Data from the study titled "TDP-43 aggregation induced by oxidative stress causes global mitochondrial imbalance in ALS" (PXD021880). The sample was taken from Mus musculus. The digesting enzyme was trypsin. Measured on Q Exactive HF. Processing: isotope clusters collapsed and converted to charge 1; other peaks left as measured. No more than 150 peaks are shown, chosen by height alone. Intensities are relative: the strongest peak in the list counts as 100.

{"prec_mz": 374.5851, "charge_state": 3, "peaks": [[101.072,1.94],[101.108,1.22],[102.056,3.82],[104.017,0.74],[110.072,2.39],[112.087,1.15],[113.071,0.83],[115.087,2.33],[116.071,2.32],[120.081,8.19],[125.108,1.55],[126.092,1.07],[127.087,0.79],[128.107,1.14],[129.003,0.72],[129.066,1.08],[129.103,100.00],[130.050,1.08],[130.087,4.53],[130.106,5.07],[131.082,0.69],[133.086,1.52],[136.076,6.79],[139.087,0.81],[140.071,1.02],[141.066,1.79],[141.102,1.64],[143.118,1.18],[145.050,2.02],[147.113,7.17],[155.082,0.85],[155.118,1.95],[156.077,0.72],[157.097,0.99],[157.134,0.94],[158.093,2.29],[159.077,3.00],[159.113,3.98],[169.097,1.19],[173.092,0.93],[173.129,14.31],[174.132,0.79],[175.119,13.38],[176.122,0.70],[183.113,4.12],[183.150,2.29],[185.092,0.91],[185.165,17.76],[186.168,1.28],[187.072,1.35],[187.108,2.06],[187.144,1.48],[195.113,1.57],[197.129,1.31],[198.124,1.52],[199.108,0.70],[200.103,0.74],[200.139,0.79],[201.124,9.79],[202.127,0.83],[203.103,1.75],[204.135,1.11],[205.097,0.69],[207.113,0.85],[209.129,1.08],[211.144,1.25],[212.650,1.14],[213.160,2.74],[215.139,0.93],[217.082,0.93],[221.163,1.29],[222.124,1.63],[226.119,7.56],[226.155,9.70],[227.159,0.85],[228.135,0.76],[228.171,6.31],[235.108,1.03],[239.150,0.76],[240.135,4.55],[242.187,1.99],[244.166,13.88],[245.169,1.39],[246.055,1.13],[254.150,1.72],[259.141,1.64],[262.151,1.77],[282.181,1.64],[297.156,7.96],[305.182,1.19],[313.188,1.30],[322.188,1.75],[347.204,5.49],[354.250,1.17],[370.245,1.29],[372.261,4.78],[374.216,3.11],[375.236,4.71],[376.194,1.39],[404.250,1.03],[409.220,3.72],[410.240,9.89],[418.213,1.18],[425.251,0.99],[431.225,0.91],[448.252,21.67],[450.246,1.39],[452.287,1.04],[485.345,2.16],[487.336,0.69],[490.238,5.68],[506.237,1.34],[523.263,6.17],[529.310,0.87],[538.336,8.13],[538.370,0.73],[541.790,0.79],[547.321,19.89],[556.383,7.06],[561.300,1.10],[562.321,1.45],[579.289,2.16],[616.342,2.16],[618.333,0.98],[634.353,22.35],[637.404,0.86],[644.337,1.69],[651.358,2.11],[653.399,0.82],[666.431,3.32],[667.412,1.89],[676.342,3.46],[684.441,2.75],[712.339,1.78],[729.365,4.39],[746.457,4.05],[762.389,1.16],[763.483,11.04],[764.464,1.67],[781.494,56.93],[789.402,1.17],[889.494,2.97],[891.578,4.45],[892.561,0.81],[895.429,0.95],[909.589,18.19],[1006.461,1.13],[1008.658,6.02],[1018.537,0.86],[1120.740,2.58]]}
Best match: LVKPQAIKPK
Estimated confidence: 99%
PTMs: none
Theoretical neutral mass: 1120.7332 Da
Bonds covered: 9 of 9
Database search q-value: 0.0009
Fragment assignments:
101.072 → Imm-Q
101.108 → Imm-K
129.103 → y1-H2O
130.087 → y1-NH3
130.106 → y1-H2O M+1
147.113 → y1
185.165 → a2
186.168 → a2 M+1
211.144 → b4-NH3^2
213.160 → b2
226.155 → y2-H2O
227.159 → y2-H2O M+1
244.166 → y2
245.169 → y2 M+1
297.156 → PQA internal
313.188 → QAI internal
354.250 → y3-H2O
372.261 → y3
410.240 → PQAI internal
425.251 → KPQA internal
485.345 → y4
538.336 → PQAIK internal
556.383 → y5
637.404 → b6
667.412 → y6-NH3
684.441 → y6
764.464 → y7-NH3
781.494 → y7
892.561 → y8-NH3
909.589 → y8
1008.658 → y9